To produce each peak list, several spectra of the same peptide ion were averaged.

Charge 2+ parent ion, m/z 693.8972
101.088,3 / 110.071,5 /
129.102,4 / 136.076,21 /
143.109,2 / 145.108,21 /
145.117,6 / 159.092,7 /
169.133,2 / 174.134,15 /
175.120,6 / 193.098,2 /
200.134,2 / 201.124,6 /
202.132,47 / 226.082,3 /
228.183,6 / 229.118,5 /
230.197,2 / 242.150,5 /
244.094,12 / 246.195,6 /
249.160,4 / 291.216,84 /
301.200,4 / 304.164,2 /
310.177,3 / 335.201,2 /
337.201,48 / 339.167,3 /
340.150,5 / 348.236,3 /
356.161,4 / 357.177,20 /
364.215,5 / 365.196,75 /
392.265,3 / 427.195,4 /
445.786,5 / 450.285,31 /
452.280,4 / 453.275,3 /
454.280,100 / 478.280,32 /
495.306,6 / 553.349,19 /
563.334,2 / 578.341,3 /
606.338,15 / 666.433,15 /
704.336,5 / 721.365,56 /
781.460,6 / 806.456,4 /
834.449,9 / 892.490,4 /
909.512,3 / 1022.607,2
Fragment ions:
291.216: y1 +K(itraq4)
454.280: y2 +Y
553.349: y3 +V
666.433: y4 +L
781.460: y5 +D
909.512: y6 +Q
1022.607: y7 +L
202.132: b1 +(itraq4)-G
365.196: b2 +Y
478.280: b3 +L
606.338: b4 +Q
721.365: b5 +D
834.449: b6 +L
892.490: y6-NH3
704.336: b5-NH3
174.134: a1
337.201: a2
450.285: a3
578.341: a4
806.456: a6
201.124: int(DL-CO)
229.118: int(DL)
242.150: int(LQ)
244.094: int(QD)
357.177: int(LQD)
136.076: imm(Y)
145.108: tag ion
Putative peptide: (itraq4)-GYLQDLVYK(itraq4)
Posterior probability: 99%
Modified residues: an iTRAQ 4-plex tag on the N-terminus and an iTRAQ 4-plex tag on K9
Formula: C60[13C]6H103N13[15N]2O17
Monoisotopic mass: 1385.7798 Da
Cleavages seen: 8 of 8
From protein: Thylakoid lumenal 16.5 kDa protein, chloroplastic (At4g02530, O22773)

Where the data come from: Sample from Arabidopsis thaliana. Fragmentation was carried out by HCD.